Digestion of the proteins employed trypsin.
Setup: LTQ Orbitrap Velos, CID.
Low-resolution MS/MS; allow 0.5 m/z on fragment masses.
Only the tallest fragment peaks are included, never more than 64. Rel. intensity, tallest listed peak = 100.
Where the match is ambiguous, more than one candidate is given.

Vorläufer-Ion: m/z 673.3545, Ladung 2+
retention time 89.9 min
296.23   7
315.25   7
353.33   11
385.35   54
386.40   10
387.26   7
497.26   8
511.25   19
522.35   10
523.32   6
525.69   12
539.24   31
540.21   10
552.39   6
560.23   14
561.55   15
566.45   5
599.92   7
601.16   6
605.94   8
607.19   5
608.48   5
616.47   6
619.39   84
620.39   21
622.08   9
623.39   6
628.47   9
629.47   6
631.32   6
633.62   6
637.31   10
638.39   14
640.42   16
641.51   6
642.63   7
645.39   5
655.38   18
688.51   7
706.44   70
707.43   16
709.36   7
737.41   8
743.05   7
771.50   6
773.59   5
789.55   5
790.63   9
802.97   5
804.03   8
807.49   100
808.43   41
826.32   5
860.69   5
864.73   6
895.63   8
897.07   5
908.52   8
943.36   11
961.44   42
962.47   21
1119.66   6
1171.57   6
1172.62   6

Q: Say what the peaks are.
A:
mz,ion
385.35,y3
619.39,y5
706.44,y6
807.49,y7
497.26,y8++
525.69,y9++
561.55,y10++
296.23,b3
353.33,b4
539.24,b5
640.42,b6
961.44,b9
1171.57,b11
688.51,y6-H2O
789.55,y7-H2O
623.39,b6-NH3
709.36,b7-H2O
943.36,b9-H2O
511.25,a5
522.35,y4 or b5-NH3
386.40,y3 M+1
540.21,b5 M+1
620.39,y5 M+1
641.51,b6 M+1
707.43,y6 M+1
808.43,y7 M+1
962.47,b9 M+1

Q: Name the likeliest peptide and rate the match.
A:
* (pyro)-QLAGWTSPHPLR, 99%

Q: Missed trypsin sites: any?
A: Missed sites: 0.

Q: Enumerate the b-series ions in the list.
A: b3, b4, b5, b6, b9 and b11.

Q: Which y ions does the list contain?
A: y3, y5, y6, y7, y8, y9 and y10.